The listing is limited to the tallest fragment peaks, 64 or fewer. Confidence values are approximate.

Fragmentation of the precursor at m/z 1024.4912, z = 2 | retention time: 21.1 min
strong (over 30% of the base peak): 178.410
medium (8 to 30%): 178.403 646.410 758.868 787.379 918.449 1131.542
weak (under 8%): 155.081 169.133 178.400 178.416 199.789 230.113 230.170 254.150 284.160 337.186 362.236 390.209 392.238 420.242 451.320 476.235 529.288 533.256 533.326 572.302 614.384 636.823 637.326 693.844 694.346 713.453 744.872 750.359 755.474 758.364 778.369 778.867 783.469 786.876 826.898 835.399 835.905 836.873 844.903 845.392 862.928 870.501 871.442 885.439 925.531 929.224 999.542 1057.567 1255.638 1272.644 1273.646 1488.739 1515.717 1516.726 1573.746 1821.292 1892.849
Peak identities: y5 476.24; y6 +G 533.26; b1 +[TMTpro]-D 420.24; b2 +L 533.33; b3 +L 646.41; b4 +H 783.47; b5 +S 870.50; b6 +E 999.54; b8^2+ +GS 572.30; b9 +E 1272.64; b9^2+ 636.82; b10^2+ +N 693.84; b11 +E 1515.72; b11^2+ 758.36; b12^2+ +G 786.88; b13^2+ +P 835.40; b12-NH3^2+ 778.37; b13-NH3^2+ 826.90; a4 755.47; b10^2+ M+1 694.35; b12-NH3^2+ M+1 778.87; b11 M+1 1516.73
Likeliest peptide: [TMTpro]-DLLHSEGSENEGPVSSS
Chance of being right: 0.99
Next best: n/a
PTMs: a TMTpro tag on the N-terminus | Chemical formula: C78[13C]7H135N21[15N]2O35 | Monoisotopic mass: 2046.9666 Da | Matched intensity: 21% | From protein: Serine/threonine-protein phosphatase 4 regulatory subunit 2 (PPP4R2, Q9NY27) | Location: 357-373 | Specificity: one end was not made by the enzyme

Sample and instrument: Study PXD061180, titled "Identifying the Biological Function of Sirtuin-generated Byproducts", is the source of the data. Material from Homo sapiens was analysed. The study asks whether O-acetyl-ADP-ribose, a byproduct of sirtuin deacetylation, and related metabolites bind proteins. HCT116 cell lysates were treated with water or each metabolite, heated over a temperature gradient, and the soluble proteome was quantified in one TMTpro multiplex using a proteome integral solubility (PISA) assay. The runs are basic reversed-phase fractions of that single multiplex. Sample details: strain: HCT116; material: cell lysate; extract: soluble fraction after 48-58 °C heat gradient; multiplexed treatments: water control, O-acetyl-ADP-ribose, ADP-ribose, nicotinamide, NAD, AMP (1 mM each). The digestion used trypsin. Setup: Orbitrap Fusion Lumos, HCD.